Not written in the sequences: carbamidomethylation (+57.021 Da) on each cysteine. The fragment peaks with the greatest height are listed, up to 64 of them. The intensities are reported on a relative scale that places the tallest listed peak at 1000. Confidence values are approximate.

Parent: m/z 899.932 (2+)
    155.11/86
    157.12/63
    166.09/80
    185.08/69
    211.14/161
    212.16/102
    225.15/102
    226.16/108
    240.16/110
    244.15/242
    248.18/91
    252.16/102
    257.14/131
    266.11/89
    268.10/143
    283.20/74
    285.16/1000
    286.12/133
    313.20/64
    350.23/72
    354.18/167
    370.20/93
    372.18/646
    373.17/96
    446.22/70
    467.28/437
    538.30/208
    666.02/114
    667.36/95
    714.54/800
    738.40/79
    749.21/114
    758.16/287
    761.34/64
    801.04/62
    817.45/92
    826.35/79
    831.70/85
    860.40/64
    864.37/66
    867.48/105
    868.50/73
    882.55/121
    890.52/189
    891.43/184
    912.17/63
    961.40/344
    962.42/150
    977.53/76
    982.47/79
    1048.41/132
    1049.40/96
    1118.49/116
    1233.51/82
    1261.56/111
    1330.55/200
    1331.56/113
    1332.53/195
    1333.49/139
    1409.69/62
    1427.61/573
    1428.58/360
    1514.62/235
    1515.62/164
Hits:
* FHSPPDK(+8)DEAEAPSQK(+8) (confidence 99%)
PTMs: a heavy SILAC label on K7 and a heavy SILAC label on K16
Elemental formula: C65[13C]12H115N17[15N]4O28
Calculated monoisotopic mass: 1797.8504 Da
Share of listed intensity explained: 67%
Bonds covered: 15 of 15
Neutral mass: 1797.849 Da
Stretches of unproven order: none
Ion assignments: y1 (155.11) | a2 (257.14) | y2-NH3 (266.11) | y2 (283.20) | b2 (285.16) | b3-H2O (354.18) | y3 (370.20) | b3 (372.18) | b3 isotope (373.17) | y4 (467.28) | y5 (538.30) | y12²⁺ (666.02) | y6 (667.36) | y13²⁺ (714.54) | y7 (738.40) | y14²⁺ (758.16) | b7 (817.45) | y15²⁺ (826.35) | y8 (867.48) | y8 isotope (868.50) | y9 (982.47) | y10 (1118.49) | y11 (1233.51) | b11 (1261.56) | y12 (1330.55) | y12 isotope (1331.56) | b12 (1332.53) | b12 isotope (1333.49) | y13-H2O (1409.69) | y13 (1427.61) | y13 isotope (1428.58) | y14 (1514.62) | y14 isotope (1515.62)

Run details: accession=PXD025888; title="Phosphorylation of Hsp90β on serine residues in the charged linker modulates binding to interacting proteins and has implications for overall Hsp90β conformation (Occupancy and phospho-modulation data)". The biological source of the sample is Homo sapiens. Measured on Orbitrap Fusion. Fragment m/z values are accurate only to about 0.5.